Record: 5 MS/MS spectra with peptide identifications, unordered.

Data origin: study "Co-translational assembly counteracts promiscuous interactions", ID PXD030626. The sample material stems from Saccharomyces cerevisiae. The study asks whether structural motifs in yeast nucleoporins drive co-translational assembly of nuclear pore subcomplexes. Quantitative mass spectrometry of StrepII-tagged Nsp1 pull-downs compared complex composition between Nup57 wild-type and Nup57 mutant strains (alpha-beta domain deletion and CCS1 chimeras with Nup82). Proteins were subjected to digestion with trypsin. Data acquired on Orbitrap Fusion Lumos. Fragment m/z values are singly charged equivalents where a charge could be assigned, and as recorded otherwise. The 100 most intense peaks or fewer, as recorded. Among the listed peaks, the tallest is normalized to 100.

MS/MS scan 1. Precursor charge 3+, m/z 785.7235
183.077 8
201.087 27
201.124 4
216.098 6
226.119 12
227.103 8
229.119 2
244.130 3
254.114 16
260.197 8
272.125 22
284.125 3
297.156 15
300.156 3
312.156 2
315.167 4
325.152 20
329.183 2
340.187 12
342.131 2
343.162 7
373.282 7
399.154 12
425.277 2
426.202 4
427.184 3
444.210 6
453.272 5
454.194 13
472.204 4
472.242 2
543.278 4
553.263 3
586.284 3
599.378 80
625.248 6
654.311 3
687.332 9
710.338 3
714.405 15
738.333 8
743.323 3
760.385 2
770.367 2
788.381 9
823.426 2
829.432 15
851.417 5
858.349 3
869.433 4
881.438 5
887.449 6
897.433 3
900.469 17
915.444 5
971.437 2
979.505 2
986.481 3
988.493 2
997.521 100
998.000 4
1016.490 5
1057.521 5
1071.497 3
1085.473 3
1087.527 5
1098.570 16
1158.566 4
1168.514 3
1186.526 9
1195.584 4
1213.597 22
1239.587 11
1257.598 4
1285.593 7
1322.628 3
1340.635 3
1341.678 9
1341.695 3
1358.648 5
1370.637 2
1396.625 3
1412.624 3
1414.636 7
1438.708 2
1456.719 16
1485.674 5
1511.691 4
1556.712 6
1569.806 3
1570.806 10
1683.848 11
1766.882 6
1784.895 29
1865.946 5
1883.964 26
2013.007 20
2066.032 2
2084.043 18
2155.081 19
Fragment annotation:
m/z 260.197: y2
m/z 373.282: y3
m/z 599.378: y5
m/z 714.405: y6
m/z 829.432: y7
m/z 900.469: y8
m/z 997.521: y9
m/z 1098.570: y10
m/z 1213.597: y11
m/z 1341.695: y12
m/z 1456.719: y13
m/z 1569.806: y14
m/z 1683.848: y15
m/z 1784.895: y16
m/z 1883.964: y17
m/z 2013.007: y18
m/z 2084.043: y19
m/z 2155.081: y20
m/z 201.087: b2
m/z 272.125: b3
m/z 343.162: b4
m/z 472.204: b5
m/z 1257.598: b12
m/z 1358.648: b13
m/z 979.505: y9-H2O
m/z 1195.584: y11-H2O
m/z 1438.708: y13-H2O
m/z 1766.882: y16-H2O
m/z 1865.946: y17-H2O
m/z 998.000: y18-H2O++
m/z 2066.032: y19-H2O
m/z 183.077: b2-H2O
m/z 254.114: b3-H2O
m/z 325.152: b4-H2O
m/z 454.194: b5-H2O
m/z 553.263: b6-H2O
m/z 654.311: b7-H2O
m/z 881.438: b9-H2O
m/z 1239.587: b12-H2O
m/z 1340.635: b13-H2O
m/z 244.130: a3
m/z 315.167: a4
m/z 444.210: a5
m/z 201.124: internal VT
m/z 216.098: internal TN
m/z 227.103: internal PE
m/z 229.119: internal EV
m/z 284.125: internal PAD
m/z 300.156: internal AEV
m/z 329.183: internal TNL
m/z 340.187: internal PEL
m/z 342.131: internal DPE
m/z 399.154: internal PADD
m/z 453.272: internal PELL
m/z 472.242: internal LDKD
m/z 625.248: internal PADDPE
Proposed peptide: EAAAEVTNLDKDTPADDPELLK
Conf.: 99%
Mass error: -0.1 ppm
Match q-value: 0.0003

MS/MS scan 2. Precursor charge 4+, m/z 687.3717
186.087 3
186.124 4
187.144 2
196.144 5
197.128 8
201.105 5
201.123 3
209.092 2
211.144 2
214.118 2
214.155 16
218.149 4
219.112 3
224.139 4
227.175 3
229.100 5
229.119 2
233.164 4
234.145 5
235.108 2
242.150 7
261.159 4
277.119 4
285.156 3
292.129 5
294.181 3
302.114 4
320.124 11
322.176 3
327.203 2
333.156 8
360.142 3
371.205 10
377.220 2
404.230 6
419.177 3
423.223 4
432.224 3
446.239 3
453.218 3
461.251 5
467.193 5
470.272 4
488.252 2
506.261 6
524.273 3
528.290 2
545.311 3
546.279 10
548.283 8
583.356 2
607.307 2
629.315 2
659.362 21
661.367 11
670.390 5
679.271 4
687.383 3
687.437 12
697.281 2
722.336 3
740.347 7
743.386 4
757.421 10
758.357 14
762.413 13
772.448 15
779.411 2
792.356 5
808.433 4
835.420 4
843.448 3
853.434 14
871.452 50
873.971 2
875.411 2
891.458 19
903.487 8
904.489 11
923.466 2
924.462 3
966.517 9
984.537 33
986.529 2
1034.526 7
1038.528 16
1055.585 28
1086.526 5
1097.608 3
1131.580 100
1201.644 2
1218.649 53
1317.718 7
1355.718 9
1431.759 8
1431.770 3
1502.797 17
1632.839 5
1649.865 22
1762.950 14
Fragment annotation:
m/z 234.145: y2
m/z 371.205: y3
m/z 470.272: y4
m/z 583.356: y5
m/z 670.390: y6
m/z 757.421: y7
m/z 1055.585: y10
m/z 1218.649: y11
m/z 1317.718: y12
m/z 659.362: y12++
m/z 1431.759: y13
m/z 1502.797: y14
m/z 1649.865: y15
m/z 758.357: b7
m/z 1097.608: b10
m/z 743.386: y14-NH3++
m/z 1632.839: y15-NH3
m/z 209.092: b2-H2O
m/z 322.176: b3-H2O
m/z 423.223: b4-H2O
m/z 524.273: b5-H2O
m/z 740.347: b7-H2O
m/z 853.434: b8-H2O
m/z 966.517: b9-H2O
m/z 186.087: internal AN
m/z 186.124: internal NV-CO
m/z 201.123: internal SL
m/z 211.144: internal PL
m/z 214.118: internal NV
m/z 219.112: internal FA
m/z 227.175: internal LI
m/z 229.119: internal DL
m/z 233.164: internal LF-CO
m/z 235.108: internal YA
m/z 261.159: internal LF
m/z 285.156: internal ANV
m/z 333.156: internal FAN
m/z 419.177: internal TTTD
m/z 432.224: internal FANV
m/z 446.239: internal LFAN
m/z 629.315: internal PLTTTD
Proposed peptide: EPLTTTDLILFANVYALNSSLVHSK
Conf.: 99%
Mass error: -0.4 ppm
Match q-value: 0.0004

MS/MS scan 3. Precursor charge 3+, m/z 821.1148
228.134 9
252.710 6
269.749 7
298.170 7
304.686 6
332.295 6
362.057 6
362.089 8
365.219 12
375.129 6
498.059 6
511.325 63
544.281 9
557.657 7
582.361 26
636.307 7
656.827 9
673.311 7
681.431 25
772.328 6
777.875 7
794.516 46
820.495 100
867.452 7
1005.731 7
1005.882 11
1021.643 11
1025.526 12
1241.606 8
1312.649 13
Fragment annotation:
m/z 511.325: y5
m/z 582.361: y6
m/z 681.431: y7
m/z 794.516: y8
m/z 1021.643: y10
m/z 867.452: b8
m/z 1025.526: b10
m/z 1241.606: b12
m/z 1312.649: b13
m/z 656.827: b13++
m/z 777.875: b15++
m/z 228.134: internal NI
m/z 365.219: internal PGPI
Proposed peptide: LTELTHATSASEAQNILVAPGPIK
Conf.: 90%
Mass error: +0.1 ppm
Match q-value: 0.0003

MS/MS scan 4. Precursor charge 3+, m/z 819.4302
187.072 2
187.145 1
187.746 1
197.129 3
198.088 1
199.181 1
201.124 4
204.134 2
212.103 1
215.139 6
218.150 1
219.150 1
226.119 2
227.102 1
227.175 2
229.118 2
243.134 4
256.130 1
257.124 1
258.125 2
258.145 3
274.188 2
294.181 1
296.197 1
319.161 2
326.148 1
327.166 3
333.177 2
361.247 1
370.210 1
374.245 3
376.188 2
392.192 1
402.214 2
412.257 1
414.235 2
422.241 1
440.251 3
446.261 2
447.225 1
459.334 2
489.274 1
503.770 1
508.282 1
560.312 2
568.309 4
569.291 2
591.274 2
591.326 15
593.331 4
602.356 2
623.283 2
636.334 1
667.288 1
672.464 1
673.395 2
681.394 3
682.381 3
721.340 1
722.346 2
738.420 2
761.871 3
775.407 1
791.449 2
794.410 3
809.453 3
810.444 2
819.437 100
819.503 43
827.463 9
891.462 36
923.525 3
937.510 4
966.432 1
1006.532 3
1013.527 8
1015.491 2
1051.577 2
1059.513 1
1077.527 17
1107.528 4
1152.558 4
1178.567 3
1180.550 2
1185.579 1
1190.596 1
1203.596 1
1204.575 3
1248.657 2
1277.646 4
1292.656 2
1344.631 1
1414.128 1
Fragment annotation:
m/z 361.247: y3
m/z 508.282: y4
m/z 636.334: y5
m/z 794.410: y7
m/z 891.462: y8
m/z 1077.527: y10
m/z 1190.596: y11
m/z 1277.646: y12
m/z 243.134: b2
m/z 569.291: b6
m/z 682.381: b7
m/z 810.444: b9
m/z 923.525: b10
m/z 1051.577: b12
m/z 673.395: y6-CH4SO
m/z 827.463: y8-CH4SO
m/z 1013.527: y10-CH4SO
m/z 1059.513: y10-H2O
m/z 1248.657: b14-H2O
m/z 215.139: a2
m/z 256.130: internal PGT
m/z 257.124: internal GAQ
m/z 258.145: internal SIG
m/z 327.166: internal PGTA
m/z 370.210: internal IGAQ
m/z 440.251: internal PGTAI
Proposed peptide: LEPGTAIGAIGAQSIGEPGTQM(ox)TLK
Conf.: 99%
Mass error: +2.4 ppm
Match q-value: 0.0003

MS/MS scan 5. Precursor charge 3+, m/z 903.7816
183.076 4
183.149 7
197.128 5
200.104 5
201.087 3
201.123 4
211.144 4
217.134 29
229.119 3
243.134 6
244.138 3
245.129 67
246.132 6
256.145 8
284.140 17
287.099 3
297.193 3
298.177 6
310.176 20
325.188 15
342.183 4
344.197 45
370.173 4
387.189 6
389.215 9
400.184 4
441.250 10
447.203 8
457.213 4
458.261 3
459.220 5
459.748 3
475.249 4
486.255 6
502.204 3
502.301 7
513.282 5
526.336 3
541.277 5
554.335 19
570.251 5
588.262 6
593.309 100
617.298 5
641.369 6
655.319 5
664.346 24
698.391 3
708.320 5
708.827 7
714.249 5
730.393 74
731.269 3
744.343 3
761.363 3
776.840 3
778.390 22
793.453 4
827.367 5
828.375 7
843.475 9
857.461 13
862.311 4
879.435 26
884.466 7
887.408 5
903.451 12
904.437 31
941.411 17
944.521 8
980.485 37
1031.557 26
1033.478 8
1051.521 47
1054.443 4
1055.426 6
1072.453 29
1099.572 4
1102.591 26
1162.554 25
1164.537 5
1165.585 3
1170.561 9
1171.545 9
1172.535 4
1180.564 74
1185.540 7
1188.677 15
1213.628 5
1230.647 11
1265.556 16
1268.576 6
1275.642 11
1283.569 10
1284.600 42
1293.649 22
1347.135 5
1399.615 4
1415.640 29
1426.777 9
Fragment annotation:
m/z 389.215: y4
m/z 502.301: y5
m/z 730.393: y7
m/z 843.475: y8
m/z 944.521: y9
m/z 1031.557: y10
m/z 1102.591: y11
m/z 1230.647: y12
m/z 1426.777: y14
m/z 387.189: b4
m/z 486.255: b5
m/z 617.298: b6
m/z 1283.569: b12
m/z 1213.628: y12-NH3
m/z 1033.478: b10-H2O
m/z 1265.556: b12-H2O
m/z 458.261: a5
Proposed peptide: TGLDVMGFETMTPVQASTIPMLAGNK
Conf.: 90%
Mass error: +0.2 ppm
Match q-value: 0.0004